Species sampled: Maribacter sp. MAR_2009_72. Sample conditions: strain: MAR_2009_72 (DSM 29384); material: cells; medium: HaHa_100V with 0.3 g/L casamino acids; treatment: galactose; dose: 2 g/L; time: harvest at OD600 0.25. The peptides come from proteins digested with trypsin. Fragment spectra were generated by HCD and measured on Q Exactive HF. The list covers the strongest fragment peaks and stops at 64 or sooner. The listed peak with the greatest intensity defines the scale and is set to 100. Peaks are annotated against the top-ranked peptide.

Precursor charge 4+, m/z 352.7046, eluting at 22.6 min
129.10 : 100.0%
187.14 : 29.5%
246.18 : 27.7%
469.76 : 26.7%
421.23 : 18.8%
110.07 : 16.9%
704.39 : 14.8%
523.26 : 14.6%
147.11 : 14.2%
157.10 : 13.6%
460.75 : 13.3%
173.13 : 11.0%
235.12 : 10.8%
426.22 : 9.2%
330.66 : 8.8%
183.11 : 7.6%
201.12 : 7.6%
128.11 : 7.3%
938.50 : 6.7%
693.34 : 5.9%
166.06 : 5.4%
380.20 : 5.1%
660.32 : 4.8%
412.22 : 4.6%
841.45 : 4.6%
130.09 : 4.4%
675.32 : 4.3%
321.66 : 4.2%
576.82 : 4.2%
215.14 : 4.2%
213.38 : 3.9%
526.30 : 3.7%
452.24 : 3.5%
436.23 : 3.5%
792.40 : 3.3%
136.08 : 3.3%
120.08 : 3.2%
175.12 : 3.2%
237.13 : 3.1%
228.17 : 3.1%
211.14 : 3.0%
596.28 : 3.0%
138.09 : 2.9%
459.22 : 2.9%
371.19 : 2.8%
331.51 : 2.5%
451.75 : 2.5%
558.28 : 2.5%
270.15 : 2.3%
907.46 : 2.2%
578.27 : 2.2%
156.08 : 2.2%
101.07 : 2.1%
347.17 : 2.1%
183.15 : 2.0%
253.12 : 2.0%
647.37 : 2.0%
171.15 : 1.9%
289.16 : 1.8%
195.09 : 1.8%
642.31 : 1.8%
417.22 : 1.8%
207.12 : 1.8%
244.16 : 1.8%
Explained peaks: y1 (147.11), y2 (246.18), y6 (647.37), y7 (704.39), y8 (841.45), y8^2 (421.23), y9 (938.50), y9^2 (469.76), y10^2 (526.30), y11^2 (576.82), b2 (157.10), y1-17 (130.09), y8-18^2 (412.22), y9-18^2 (460.75), a2 (129.10), a3 (228.17), internal VT-28 (173.13), internal VT-18 (183.11), internal LP-28 (183.15), internal TL-28 (187.14), internal HG (195.09), internal VT (201.12), internal PH-28 (207.12), internal LP (211.14), internal TL (215.14), internal PH (235.12), immonium H (110.07)
Ranking:
#1 GVVTLPHGTGKDVK - very strong
Share of listed intensity explained: 72%
Cleavages seen: 9 of 13
Measured neutral mass: 1406.789 Da